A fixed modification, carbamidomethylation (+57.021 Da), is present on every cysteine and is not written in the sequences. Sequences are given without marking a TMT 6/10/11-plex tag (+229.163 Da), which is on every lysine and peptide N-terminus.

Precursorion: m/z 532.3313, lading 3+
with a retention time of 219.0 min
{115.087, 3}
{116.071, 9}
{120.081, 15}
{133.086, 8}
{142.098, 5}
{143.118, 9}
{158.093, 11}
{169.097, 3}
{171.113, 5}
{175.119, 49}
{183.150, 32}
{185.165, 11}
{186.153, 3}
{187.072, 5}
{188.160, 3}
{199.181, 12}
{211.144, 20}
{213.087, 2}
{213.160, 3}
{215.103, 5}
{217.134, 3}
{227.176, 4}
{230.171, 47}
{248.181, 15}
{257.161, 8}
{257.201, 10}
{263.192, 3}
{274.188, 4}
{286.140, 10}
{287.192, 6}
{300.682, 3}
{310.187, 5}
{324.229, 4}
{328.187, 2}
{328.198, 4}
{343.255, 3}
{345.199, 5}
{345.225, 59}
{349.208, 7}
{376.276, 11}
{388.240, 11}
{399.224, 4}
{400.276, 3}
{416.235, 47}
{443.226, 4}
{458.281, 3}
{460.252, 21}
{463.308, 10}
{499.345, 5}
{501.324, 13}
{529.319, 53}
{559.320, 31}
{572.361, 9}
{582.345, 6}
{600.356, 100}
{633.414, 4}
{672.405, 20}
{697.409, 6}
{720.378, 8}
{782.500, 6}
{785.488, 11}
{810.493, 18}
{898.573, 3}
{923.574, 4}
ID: GELAPLLIVDAVR - very strong, 99%
Elemental formula: C70[13C]4H128N17[15N]O20 | Precursor error: +4.0 ppm | Matched intensity: 82% | Cleavages seen: 12 of 12 | Protein: Putative 3-hydroxyacyl-CoA dehydrogenase (EMIHUDRAFT_440242, R1FG06) | Protein's organism: Emiliania huxleyi | Neutral mass: 1593.972 Da | Residues whose order the peaks leave open: none
Assigned peaks:
- 143.12: AV-CO internal
- 158.09: y1-NH3
- 169.10: AP internal
- 171.11: AV internal
- 175.12: y1
- 183.15: PL-CO internal
- 185.17: IV-CO internal
- 187.07: DA internal
- 199.18: LL-CO internal
- 211.14: PL internal
- 213.16: IV internal
- 215.10: VD internal
- 227.18: LL internal
- 230.17: intact tag
- 257.16: y2-NH3
- 274.19: y2
- 286.14: VDA internal
- 287.19: b1
- 324.23: PLL internal
- 328.19: IVD internal
- 328.20: y3-NH3
- 345.23: y3
- 388.24: a2
- 399.22: IVDA internal
- 416.24: b2
- 443.23: y4-NH3
- 460.25: y4
- 501.32: a3
- 529.32: b3
- 559.32: y5
- 572.36: a4
- 582.35: b4-H2O
- 600.36: b4
- 672.41: y6
- 697.41: b5
- 782.50: a6
- 785.49: y7
- 810.49: b6
- 898.57: y8
- 923.57: b7

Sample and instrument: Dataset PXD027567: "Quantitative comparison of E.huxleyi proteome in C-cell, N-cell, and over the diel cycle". The biological source of the sample is Emiliania huxleyi. Peptides were produced with trypsin as the protease. Fragmentation by HCD; spectra measured on Q Exactive HF.